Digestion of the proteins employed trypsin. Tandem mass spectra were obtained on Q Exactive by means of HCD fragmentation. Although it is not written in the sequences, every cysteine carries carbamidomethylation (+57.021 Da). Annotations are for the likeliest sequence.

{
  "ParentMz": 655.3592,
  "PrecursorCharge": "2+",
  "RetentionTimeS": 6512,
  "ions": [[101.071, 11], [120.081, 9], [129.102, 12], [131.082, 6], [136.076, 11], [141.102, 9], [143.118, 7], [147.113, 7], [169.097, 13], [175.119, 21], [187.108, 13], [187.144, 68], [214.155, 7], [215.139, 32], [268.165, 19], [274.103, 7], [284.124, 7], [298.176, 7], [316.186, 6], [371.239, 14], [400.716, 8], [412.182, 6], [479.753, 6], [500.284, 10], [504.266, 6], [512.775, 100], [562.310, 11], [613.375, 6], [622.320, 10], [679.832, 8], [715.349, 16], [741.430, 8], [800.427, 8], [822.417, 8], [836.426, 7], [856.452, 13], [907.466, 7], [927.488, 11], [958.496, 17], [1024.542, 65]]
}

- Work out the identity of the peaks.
  175.119 → y1 +R
371.239 → y3 +PV
500.284 → y4 +E
613.375 → y5 +I
741.430 → y6 +Q
856.452 → y7 +D
927.488 → y8 +A
1024.542 → y9 +P
512.775 → y9^2
562.310 → y10^2 +V
187.108 → b2 +VS
504.266 → y9-NH3^2
169.097 → b2-H2O
268.165 → b3-H2O
284.124 → int. PAD
412.182 → int. PADQ
101.071 → immonium Q

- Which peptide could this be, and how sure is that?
  1) VSVPADQIEPVR (confident)

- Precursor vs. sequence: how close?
  m/z calculated: 655.3592. Resulting error: +0.1 ppm.